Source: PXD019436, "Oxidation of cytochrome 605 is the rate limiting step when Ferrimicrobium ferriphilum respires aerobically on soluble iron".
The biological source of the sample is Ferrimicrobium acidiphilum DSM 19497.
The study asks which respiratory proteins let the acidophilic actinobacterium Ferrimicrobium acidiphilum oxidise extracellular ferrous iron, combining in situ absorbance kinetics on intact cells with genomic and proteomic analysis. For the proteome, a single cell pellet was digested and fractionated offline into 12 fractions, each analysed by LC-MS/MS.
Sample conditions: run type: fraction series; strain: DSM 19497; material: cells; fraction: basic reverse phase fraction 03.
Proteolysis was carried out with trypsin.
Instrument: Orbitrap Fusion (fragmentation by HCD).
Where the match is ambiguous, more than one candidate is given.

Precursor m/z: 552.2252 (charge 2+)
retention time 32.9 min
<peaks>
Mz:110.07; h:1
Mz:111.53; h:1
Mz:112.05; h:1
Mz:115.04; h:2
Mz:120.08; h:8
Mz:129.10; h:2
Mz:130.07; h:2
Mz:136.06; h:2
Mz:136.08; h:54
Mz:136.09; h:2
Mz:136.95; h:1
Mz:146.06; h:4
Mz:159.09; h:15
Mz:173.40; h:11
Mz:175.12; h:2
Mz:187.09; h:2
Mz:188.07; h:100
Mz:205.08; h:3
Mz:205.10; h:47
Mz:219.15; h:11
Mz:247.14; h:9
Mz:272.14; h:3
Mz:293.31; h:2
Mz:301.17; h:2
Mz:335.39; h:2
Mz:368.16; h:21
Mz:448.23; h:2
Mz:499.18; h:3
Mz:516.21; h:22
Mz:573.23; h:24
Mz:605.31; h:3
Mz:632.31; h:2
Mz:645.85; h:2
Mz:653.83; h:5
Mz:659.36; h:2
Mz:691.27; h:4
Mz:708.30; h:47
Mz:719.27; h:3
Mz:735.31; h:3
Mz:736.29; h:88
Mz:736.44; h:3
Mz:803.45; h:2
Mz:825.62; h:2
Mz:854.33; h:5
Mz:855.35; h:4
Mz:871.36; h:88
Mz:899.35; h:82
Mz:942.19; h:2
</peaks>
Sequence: RDEDGYYW [0.99]
Chemical formula: C50H62N12O17 | Calculated monoisotopic mass: 1102.4356 Da | Precursor mass error: +0.2 ppm | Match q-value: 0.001 | Protein's organism: Ferrimicrobium acidiphilum | Termini: one end was not made by the enzyme
Peak labels: 136.08 = imm(Y) | 159.09 = imm(W) | 187.09 = y1-H2O | 205.10 = y1 | 272.14 = b2 | 368.16 = y2 | 499.18 = b4-NH3 | 516.21 = b4 | 573.23 = b5 | 708.30 = a6 | 719.27 = b6-NH3 | 736.29 = b6 | 871.36 = a7 | 899.35 = b7